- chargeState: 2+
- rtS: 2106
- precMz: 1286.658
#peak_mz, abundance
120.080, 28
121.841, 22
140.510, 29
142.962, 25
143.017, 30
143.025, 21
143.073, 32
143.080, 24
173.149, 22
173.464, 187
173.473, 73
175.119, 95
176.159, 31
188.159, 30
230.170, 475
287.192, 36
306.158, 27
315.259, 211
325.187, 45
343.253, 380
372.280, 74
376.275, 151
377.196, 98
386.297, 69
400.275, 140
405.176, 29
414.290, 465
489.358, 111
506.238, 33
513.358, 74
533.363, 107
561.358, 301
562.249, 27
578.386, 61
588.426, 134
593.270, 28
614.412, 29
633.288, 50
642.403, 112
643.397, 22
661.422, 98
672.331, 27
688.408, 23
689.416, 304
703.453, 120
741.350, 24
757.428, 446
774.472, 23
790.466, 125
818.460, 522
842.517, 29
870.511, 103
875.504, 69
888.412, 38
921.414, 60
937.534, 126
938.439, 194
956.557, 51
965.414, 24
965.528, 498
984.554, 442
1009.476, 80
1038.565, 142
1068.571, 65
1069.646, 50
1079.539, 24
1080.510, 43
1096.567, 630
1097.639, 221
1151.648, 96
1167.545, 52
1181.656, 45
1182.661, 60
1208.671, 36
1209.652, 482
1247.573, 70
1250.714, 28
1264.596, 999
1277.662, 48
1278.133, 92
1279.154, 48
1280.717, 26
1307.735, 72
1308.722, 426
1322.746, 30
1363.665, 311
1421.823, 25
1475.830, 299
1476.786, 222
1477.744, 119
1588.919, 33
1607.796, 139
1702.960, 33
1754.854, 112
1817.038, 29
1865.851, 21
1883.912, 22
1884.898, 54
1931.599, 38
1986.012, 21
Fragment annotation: imm F at 120.08, internal-AA at 143.08, y1 at 175.12, tag ion at 230.17, y2 at 306.16, a1 at 315.26, b1 at 343.25, y3 at 377.20, a2 at 386.30, internal-FQE at 405.18, b2 at 414.29, y4 at 506.24, a3 at 533.36, b3 at 561.36, internal-PTFSE at 562.25, y5 at 593.27, internal-PTFSEA at 633.29, a4 at 661.42, b4 at 689.42, a5 at 790.47, b5 at 818.46, y8-NH3 at 921.41, a6 at 937.53, y8 at 938.44, b6 at 965.53, y9 at 1009.48, a7 at 1068.57, b7-NH3 at 1079.54, y10 at 1080.51, b7 at 1096.57, y11 at 1167.55, a8 at 1181.66, a8 M+1 at 1182.66, b8 at 1209.65, y12-NH3 at 1247.57, y12 at 1264.60, p-H2O 2+ at 1277.66, a9 at 1280.72, b9 at 1308.72, y13 at 1363.67, y15 at 1607.80, y16 at 1754.85, y17 at 1883.91
ID: [TMT6plex]-LAFQEFMIVPSAAPTFSEAMR
Probability correct: 0.99
Modified residues: a TMT 6/10/11-plex tag on the N-terminus
Chemical formula: C115[13C]4H183N26[15N]O32S2
Monoisotopic mass: 2571.3068 Da
Measured neutral mass: 2571.301 Da
Probable co-eluting peptide: [TMT6plex]-GILEDLNLPAGVIYGDDVLK[TMT6plex] (2+, m/z 1286.74): y1 at 376.28, b2 at 400.28, y2 at 489.36, b3 at 513.36, y3 at 588.43, b4 at 642.40, y4 at 703.45, b5 at 757.43, b6 at 870.51, y6 at 875.50, b7 at 984.55, y7 at 1038.57, b8 at 1097.64, y8 at 1151.65, y9 at 1250.71, y10 at 1307.74, b11 at 1322.75, b12 at 1421.82, y12 at 1475.83, y13 at 1588.92, y14 at 1702.96

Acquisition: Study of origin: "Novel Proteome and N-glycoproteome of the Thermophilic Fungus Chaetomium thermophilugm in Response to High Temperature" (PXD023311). Source organism: Thermochaetoides thermophila. Sample conditions: strain: CGMCC 3.17990; material: mycelium; medium: CCM medium; time: 3 days growth; temperature: 30, 50 and 55 °C mixed in one TMT set; fraction: 2. The proteins had been digested by trypsin. The mass spectrometer used was Q Exactive Plus, with HCD as the fragmentation method.